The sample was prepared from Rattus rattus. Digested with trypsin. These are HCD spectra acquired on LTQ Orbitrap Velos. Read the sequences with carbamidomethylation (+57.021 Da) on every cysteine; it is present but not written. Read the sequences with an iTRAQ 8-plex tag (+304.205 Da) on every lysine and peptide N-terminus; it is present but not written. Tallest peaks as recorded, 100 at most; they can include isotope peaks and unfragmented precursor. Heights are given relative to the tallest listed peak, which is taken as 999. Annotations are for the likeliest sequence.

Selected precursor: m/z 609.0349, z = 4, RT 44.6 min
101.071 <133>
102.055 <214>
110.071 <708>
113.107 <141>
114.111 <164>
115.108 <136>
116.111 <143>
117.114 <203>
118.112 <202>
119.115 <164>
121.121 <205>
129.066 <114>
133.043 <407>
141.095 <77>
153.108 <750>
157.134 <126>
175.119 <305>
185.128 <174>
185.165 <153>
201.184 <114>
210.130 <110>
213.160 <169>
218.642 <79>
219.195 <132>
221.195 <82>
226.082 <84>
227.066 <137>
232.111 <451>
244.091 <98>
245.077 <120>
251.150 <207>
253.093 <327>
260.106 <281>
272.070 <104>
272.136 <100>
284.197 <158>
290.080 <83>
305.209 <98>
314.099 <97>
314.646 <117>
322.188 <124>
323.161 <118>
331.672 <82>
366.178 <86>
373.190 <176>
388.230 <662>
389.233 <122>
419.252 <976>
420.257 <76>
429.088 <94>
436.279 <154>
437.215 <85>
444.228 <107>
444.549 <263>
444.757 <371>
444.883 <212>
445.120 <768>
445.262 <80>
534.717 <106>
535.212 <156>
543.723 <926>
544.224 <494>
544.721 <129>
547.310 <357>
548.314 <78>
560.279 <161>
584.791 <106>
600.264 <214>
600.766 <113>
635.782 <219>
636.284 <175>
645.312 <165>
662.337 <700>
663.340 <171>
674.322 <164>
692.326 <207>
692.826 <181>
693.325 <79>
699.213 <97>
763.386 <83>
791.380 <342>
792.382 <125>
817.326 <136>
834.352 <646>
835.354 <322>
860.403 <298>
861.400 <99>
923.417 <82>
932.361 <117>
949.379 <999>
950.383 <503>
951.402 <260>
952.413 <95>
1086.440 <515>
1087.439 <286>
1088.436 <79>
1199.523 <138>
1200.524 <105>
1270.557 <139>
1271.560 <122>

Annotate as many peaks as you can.
101.071 is Imm-Q; 102.055 is Imm-E; 110.071 is Imm-H; 113.107 is reporter ion; 114.111 is reporter ion; 115.108 is reporter ion; 116.111 is reporter ion; 117.114 is reporter ion; 118.112 is reporter ion; 119.115 is reporter ion; 121.121 is reporter ion; 133.043 is Imm-C(cam); 157.134 is int(IA-CO); 175.119 is y(1); 185.128 is int(IA); 185.165 is int(VI-CO); 213.160 is int(VI); 227.066 is int(DE-H2O); 232.111 is int(CV-CO); 244.091 is int(QD); 245.077 is int(DE); 251.150 is int(LH); 253.093 is int(HD); 260.106 is int(CV); 272.070 is int(EC-H2O); 272.136 is y(2)-NH3; 284.197 is int(VIA); 290.080 is int(EC); 305.209 is tag ion; 322.188 is int(ALH); 366.178 is int(LHD); 373.190 is int(CVI); 388.230 is y(3); 389.233 is y(3) iso1; 419.252 is b(1); 420.257 is b(1) iso1; 437.215 is int(ALHD); 444.228 is int(CVIA); 534.717 is y(9)-H2O++; 535.212 is y(9)-NH3++; 543.723 is y(9)++; 544.224 is y(9)++ iso1; 544.721 is y(9)++ iso2; 547.310 is b(2); 548.314 is b(2) iso1; 560.279 is y(5); 600.264 is y(10)++; 600.766 is y(10)++ iso1; 635.782 is y(11)++; 636.284 is y(11)++ iso1; 645.312 is b(3)-NH3; 662.337 is b(3); 663.340 is b(3) iso1; 674.322 is y(6); 692.326 is y(12)++; 692.826 is y(12)++ iso1; 693.325 is y(12)++ iso2; 763.386 is a(4); 791.380 is b(4); 792.382 is b(4) iso1; 817.326 is y(7)-NH3; 834.352 is y(7); 835.354 is y(7) iso1; 932.361 is y(8)-NH3; 949.379 is y(8); 950.383 is y(8) iso1; 951.402 is y(8) iso2; 952.413 is y(8) iso3; 1086.440 is y(9); 1087.439 is y(9) iso1; 1088.436 is y(9) iso2; 1199.523 is y(10); 1200.524 is y(10) iso1; 1270.557 is y(11); 1271.560 is y(11) iso1

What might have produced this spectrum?
1. NQDECVIALHDCNGDVNR, firm